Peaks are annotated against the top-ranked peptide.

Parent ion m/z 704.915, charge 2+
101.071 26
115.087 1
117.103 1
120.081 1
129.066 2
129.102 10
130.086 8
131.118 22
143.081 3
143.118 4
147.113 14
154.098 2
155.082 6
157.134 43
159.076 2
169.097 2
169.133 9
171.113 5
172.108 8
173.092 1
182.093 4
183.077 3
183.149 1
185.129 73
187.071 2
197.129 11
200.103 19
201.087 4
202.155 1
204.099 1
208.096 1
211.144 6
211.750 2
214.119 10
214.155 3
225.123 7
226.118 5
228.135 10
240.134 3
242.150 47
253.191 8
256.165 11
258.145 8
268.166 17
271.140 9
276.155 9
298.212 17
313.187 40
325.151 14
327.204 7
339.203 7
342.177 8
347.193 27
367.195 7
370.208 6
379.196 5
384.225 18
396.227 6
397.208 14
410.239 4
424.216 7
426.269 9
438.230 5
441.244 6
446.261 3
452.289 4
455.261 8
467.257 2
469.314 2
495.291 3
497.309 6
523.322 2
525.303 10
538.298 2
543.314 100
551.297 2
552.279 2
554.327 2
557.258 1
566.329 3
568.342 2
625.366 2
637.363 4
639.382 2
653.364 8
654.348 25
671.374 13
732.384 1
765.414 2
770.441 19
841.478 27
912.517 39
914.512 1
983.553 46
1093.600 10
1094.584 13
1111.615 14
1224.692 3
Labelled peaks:
mz,ion
147.113,y1
276.155,y2
347.193,y3
446.261,y4
543.314,y5
671.374,y6
770.441,y7
841.478,y8
912.517,y9
983.553,y10
1111.615,y11
1224.692,y12
185.129,b2
298.212,b3
426.269,b4
497.309,b5
568.342,b6
639.382,b7
129.102,y1-18
130.086,y1-17
258.145,y2-18
525.303,y5-18
653.364,y6-18
654.348,y6-17
1093.600,y11-18
1094.584,y11-17
157.134,a2
469.314,a5
115.087,int. AA-28
143.081,int. AA
143.118,int. AV-28
169.133,int. PV-28
171.113,int. AV
172.108,int. QA-28
173.092,int. AE-28
183.077,int. AE-18
197.129,int. PV
200.103,int. QA
201.087,int. AE
214.119,int. AAA
214.155,int. IQ-28
226.118,int. QP
228.135,int. VQ
242.150,int. IQ
268.166,int. PVA
271.140,int. QAA
313.187,int. AIQ
342.177,int. QAAA
370.208,int. AAVQ
384.225,int. AIQA
396.227,int. AVQP
397.208,int. PVAE
101.071,Q immonium
Sequences that fit:
1. LAIQAAAVQPVAEK | 0.99
Explained intensity: 82% | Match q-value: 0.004 | Protein: Phasin (phaP1, Q0KBV4) | Order not fixed by the main ion series: L1-A2

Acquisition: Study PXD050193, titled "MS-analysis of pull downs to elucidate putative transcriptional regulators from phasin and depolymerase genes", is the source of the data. The sample derives from Cupriavidus necator H16. Recorded for this sample: strain: Re2058/pCB113 (derived from H16); material: promoter pull-down eluate from crude protein extract; medium: mineral salts medium with canola oil and urea; treatment: promoter DNA pull-down. The proteins had been digested by trypsin. The instrument in this experiment was Q Exactive HF. Fragment peaks have been charge-reduced to 1+ wherever their charge could be determined.